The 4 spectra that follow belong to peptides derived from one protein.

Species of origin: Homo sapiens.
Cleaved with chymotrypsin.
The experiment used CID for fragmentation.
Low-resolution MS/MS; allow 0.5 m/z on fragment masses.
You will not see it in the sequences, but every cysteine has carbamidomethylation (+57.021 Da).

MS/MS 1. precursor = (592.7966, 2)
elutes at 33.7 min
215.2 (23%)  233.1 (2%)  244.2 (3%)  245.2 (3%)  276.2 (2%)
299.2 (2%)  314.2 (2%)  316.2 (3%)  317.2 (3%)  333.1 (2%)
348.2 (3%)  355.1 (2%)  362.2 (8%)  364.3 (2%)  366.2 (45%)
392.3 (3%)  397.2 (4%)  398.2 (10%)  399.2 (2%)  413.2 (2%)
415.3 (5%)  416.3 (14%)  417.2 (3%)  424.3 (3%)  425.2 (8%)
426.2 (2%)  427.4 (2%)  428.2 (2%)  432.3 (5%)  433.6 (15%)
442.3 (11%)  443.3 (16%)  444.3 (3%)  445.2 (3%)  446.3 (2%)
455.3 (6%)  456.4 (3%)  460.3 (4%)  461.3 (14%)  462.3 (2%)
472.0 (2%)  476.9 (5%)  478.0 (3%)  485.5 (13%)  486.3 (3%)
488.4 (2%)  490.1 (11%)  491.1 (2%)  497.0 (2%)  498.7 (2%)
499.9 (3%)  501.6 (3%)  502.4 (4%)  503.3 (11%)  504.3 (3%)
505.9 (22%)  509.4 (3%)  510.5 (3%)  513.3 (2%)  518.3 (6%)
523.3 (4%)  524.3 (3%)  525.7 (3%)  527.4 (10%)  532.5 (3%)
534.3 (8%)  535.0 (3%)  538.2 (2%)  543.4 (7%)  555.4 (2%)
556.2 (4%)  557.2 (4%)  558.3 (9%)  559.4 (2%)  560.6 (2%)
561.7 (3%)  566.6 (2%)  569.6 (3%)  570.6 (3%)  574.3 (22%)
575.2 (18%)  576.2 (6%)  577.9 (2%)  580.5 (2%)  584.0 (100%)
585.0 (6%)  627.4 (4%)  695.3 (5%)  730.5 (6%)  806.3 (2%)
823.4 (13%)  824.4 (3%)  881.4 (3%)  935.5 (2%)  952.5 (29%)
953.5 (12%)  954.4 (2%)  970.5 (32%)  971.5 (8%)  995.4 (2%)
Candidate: WDQQHKFPV
Confidence: 99%
Next best: none close
Peak identities: 215.2 (y2), 362.2 (y3), 627.4 (y5), 442.3 (y7++), 558.3 (b4), 695.3 (b5), 823.4 (b6), 970.5 (b7), 534.3 (b8++), 413.2 (b3-NH3), 806.3 (b6-NH3), 952.5 (b7-H2O), 584.0 (p-H2O++), 559.4 (b4 iso1), 824.4 (b6 iso1), 971.5 (b7 iso1)

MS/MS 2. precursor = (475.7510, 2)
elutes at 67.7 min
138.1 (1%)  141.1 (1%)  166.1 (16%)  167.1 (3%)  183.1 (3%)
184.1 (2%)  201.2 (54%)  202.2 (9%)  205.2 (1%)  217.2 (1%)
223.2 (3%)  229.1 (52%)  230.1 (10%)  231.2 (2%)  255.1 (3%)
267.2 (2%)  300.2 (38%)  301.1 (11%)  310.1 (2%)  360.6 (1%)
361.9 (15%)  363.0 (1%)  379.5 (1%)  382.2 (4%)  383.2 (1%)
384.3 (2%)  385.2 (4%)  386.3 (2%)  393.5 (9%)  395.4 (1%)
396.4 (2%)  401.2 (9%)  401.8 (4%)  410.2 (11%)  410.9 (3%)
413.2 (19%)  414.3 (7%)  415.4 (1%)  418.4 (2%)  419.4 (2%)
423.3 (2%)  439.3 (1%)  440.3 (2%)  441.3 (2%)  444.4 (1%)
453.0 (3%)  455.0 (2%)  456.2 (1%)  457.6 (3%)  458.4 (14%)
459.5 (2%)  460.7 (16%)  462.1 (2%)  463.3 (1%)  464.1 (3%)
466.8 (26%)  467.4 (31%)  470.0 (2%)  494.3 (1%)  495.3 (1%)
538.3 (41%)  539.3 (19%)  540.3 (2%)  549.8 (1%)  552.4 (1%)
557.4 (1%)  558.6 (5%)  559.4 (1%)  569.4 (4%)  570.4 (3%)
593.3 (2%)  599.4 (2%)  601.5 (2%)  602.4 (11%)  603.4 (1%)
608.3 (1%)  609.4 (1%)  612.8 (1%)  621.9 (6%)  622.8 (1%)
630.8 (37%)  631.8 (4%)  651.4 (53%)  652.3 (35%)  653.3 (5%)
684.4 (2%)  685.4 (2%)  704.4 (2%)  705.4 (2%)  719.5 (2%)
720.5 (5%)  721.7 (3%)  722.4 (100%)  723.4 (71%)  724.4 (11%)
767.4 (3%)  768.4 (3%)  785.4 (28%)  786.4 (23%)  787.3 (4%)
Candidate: DLAIRDTF
Confidence: 99%
Next best: none close
Peak identities: 166.1 (y1), 382.2 (y3), 538.3 (y4), 651.4 (y5), 722.4 (y6), 361.9 (y6++), 229.1 (b2), 300.2 (b3), 413.2 (b4), 569.4 (b5), 684.4 (b6), 785.4 (b7), 393.5 (b7++), 705.4 (y6-NH3), 767.4 (b7-H2O), 201.2 (a2), 385.2 (a4), 466.8 (p-H2O++), 383.2 (y3 iso1), 414.3 (b4 iso1), 539.3 (y4 iso1)

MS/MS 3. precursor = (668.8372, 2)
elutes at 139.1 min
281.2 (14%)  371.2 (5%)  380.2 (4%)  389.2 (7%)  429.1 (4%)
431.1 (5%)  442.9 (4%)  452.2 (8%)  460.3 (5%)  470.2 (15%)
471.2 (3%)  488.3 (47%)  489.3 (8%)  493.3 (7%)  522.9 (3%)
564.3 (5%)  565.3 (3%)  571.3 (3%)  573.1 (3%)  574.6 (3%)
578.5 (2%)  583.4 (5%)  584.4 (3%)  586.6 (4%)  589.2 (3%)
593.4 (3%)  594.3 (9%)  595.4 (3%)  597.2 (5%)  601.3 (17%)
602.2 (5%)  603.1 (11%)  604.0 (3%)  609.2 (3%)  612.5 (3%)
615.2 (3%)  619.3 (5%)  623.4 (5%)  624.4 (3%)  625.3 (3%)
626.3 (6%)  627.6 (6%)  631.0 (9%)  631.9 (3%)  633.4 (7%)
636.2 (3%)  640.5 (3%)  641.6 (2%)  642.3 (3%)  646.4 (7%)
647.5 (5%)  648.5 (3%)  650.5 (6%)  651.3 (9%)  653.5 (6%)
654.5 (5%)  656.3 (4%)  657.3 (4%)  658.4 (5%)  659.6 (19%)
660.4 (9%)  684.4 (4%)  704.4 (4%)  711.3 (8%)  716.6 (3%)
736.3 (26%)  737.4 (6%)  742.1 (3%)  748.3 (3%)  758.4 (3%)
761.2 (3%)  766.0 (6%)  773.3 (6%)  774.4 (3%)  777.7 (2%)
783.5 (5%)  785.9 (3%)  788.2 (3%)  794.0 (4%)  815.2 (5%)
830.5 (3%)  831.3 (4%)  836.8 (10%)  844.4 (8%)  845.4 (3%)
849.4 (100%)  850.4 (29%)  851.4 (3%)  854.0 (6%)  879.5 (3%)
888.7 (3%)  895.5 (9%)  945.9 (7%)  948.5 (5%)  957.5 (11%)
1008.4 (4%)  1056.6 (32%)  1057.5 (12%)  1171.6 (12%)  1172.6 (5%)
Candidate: STEAVLGDALVDF
Confidence: 99%
Next best: none close
Peak identities: 281.2 (y2), 380.2 (y3), 493.3 (y4), 564.3 (y5), 736.3 (y7), 849.4 (y8), 948.5 (y9), 389.2 (b4), 488.3 (b5), 601.3 (b6), 658.4 (b7), 773.3 (b8), 844.4 (b9), 957.5 (b10), 1056.6 (b11), 1171.6 (b12), 371.2 (b4-H2O), 470.2 (b5-H2O), 583.4 (b6-H2O), 460.3 (a5), 659.6 (p-H2O++), 471.2 (b5-H2O iso1), 489.3 (b5 iso1), 602.2 (b6 iso1), 737.4 (y7 iso1), 774.4 (b8 iso1), 845.4 (b9 iso1), 850.4 (y8 iso1), 1057.5 (b11 iso1), 1172.6 (b12 iso1)

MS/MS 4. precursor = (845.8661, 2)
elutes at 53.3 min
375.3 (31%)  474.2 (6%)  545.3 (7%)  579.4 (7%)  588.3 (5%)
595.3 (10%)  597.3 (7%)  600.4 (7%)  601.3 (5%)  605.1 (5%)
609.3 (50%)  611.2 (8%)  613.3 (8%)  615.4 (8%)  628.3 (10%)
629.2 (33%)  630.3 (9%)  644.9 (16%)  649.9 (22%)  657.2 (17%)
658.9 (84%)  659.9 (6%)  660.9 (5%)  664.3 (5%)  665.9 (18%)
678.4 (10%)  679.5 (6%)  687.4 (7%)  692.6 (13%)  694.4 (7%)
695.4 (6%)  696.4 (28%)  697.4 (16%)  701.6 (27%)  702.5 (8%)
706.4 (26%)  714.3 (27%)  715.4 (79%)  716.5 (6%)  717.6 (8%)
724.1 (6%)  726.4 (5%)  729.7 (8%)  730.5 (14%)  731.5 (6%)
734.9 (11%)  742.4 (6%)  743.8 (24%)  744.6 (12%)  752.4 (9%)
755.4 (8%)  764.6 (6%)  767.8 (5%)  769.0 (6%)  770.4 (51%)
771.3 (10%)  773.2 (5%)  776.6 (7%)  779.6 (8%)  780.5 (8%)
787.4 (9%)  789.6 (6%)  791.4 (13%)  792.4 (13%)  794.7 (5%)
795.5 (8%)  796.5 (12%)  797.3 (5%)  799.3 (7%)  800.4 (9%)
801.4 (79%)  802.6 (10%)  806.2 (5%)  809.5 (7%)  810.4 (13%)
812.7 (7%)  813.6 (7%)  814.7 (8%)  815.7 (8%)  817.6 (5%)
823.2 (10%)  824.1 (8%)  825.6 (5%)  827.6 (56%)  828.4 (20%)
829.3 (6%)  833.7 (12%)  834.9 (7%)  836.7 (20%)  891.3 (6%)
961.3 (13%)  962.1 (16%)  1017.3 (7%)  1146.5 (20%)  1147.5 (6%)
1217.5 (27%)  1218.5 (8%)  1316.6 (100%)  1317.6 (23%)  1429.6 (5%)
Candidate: CSDLESHSTEAVLGDA
Confidence: 99%
Next best: none close
Peak identities: 375.3 (y4), 474.2 (y5), 545.3 (y6), 1017.3 (b9), 1146.5 (b10), 1217.5 (b11), 609.3 (b11++), 1316.6 (b12), 658.9 (b12++), 1429.6 (b13), 715.4 (b13++), 664.3 (a6), 801.4 (b15++ or a7), 836.7 (p-H2O++), 1147.5 (b10 iso1), 1218.5 (b11 iso1), 1317.6 (b12 iso1)

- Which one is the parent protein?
  Plasma protease C1 inhibitor (SERPING1, P05155).

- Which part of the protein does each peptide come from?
  CSDLESHSTEAVLGDA (130-145), STEAVLGDALVDF (137-149), DLAIRDTF (229-236), WDQQHKFPV (482-490).

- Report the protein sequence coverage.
  Together they cover 37 out of 500 residues (7%).